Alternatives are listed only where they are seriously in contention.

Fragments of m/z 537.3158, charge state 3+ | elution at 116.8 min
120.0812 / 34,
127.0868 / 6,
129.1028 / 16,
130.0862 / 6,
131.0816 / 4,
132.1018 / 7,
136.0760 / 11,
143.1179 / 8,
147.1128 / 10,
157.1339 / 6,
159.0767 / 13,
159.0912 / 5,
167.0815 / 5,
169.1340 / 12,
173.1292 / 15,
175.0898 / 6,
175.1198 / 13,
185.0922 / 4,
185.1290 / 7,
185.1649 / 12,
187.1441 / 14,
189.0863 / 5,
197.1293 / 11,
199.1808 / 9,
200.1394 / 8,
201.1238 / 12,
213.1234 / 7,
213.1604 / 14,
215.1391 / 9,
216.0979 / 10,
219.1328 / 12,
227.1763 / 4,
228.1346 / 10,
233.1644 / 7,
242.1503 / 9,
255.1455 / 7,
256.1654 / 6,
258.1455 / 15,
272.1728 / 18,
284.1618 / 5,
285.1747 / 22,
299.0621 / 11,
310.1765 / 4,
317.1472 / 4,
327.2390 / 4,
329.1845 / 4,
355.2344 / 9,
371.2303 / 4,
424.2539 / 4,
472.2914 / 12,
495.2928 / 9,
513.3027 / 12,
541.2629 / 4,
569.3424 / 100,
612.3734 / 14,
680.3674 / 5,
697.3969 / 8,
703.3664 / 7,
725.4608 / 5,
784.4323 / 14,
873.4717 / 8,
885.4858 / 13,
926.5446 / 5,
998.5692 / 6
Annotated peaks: y(1) +R (175.1198) | y(2) +P (272.1728) | y(4) +SI (472.2914) | y(5) +P (569.3424) | y(5)^2 (285.1747) | y(6) +Q (697.3969) | y(7) +S (784.4323) | y(8) +T (885.4858) | y(9) +L (998.5692) | b(2) +TG (159.0767) | b(3) +V (258.1455) | b(4) +L (371.2303) | b(6) +AA (513.3027) | b(7) +V (612.3734) | b(8) +L (725.4608) | y(2)-17 (255.1455) | y(4)-17^2 (228.1346) | y(6)-17 (680.3674) | b(5)-18 (424.2539) | b(6)-18 (495.2928) | a(2) (131.0816) | int. LA-28 (157.1339) | int. PS-18 (167.0815) | int. SI-28 (173.1292) | int. PS (185.0922) | int. LA (185.1290) | int. VL-28 (185.1649) | int. LT-28 (187.1441) | int. TS (189.0863) | int. LT-18 (197.1293) | int. SI (201.1238) | int. VL (213.1604) | int. LT (215.1391) | int. SQ (216.0979) | int. AAV (242.1503) | int. LAA (256.1654) | int. TSQ (317.1472) | int. VLAA (355.2344)
First choice: TGVLAAVLTSQPSIPR - 99%
Modifications: none
Theoretical neutral mass: 1608.9199 Da
Matched intensity: 67%
Measured neutral mass: 1608.926 Da
Residues whose order the peaks leave open: T1-G2, S13-I14

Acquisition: The origin of the sample is Mus musculus. Cleaved with trypsin. Recorded with HCD fragmentation (instrument: Q Exactive Plus).